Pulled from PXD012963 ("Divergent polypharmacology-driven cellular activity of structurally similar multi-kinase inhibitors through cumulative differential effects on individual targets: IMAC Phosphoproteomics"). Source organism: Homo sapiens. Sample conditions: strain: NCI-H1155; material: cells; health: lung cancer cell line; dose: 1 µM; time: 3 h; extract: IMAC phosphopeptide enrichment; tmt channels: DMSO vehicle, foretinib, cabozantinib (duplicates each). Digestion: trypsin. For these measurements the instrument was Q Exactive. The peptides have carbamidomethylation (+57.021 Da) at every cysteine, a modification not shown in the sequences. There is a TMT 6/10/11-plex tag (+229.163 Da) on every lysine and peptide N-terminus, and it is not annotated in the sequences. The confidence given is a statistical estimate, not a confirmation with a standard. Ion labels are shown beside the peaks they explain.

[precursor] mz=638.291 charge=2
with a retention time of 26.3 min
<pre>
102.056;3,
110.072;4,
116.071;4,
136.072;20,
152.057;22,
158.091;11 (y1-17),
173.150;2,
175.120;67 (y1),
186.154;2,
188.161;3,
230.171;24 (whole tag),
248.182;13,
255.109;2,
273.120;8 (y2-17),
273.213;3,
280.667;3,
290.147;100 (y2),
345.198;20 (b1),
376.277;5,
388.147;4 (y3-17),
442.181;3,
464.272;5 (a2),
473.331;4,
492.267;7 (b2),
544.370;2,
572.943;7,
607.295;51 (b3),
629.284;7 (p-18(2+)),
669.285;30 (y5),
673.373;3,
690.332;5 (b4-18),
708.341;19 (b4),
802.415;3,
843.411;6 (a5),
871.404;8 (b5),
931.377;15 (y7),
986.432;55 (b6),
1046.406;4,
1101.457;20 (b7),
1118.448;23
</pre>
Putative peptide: DFDTYDDR
Match confidence: 0.99
Mods: only the fixed ones
Theoretical neutral mass: 1274.5618 Da
Explained intensity: 77%
Bond coverage: 7 of 7
Protein match: Eukaryotic translation initiation factor 4H (EIF4H, Q15056)
Protein positions: 3-10
Protein's organism: Homo sapiens
Neutral mass: 1274.567 Da
Order not fixed by the main ion series: none